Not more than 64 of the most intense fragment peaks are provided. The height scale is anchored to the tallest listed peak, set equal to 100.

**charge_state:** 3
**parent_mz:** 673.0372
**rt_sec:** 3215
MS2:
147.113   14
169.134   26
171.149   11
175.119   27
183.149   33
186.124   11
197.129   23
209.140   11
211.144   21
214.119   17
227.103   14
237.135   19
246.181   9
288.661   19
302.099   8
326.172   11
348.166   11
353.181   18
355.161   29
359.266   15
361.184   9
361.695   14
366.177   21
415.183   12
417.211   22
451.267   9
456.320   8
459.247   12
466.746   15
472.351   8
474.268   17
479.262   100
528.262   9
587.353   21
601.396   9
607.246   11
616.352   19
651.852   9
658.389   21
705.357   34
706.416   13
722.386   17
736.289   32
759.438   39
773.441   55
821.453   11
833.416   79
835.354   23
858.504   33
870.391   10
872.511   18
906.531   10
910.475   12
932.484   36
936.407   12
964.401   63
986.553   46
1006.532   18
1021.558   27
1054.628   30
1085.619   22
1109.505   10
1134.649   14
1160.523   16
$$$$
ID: HVEIPEQVVNVGDEILVK
Confidence in the match: 0.99
Other candidates: -
Molecular formula: C90H149N23O29; Theoretical neutral mass: 2016.0892 Da; Error: +0.3 ppm; Cleavages seen: 15 of 17; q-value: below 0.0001; From protein: Small ribosomal subunit protein bS1 (rpsA, Q0RPU6); Location: 368-385; Species: Frankia alni; Observed mass: 2016.090 Da; Order not shown by the fragments: H1-V2, G12-D13
Peak labels:
| m/z | ion |
|---|---|
| 147.113 | y1 |
| 246.181 | y2 |
| 359.266 | y3 |
| 472.351 | y4 |
| 601.396 | y5 |
| 773.441 | y7 |
| 872.511 | y8 |
| 986.553 | y9 |
| 1085.619 | y10 |
| 237.135 | b2 |
| 366.177 | b3 |
| 479.262 | b4 |
| 288.661 | b5 2+ |
| 705.357 | b6 |
| 353.181 | b6 2+ |
| 833.416 | b7 |
| 417.211 | b7 2+ |
| 932.484 | b8 |
| 466.746 | b8 2+ |
| 348.166 | b3-H2O |
| 209.140 | a2 |
| 451.267 | a4 |
| 186.124 | internal VN-CO |
| 214.119 | internal VN |
| 227.103 | internal PE |
| 302.099 | internal GDE |
| 355.161 | internal PEQ |
| 415.183 | internal GDEI |
Another precursor seems to contribute: IPIDSIYSPVLK [z=2] - b2 211.144, y4 456.320, y6 706.416, y8 906.531, y9 1021.558, y10 1134.649

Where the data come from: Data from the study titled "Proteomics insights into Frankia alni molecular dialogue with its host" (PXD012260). The origin of the sample is Frankia alni ACN14a. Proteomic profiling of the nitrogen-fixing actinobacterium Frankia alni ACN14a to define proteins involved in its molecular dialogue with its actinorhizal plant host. Sample conditions: strain: ACN14a. The proteins underwent trypsin digestion. Measurements were performed with Q Exactive as the instrument.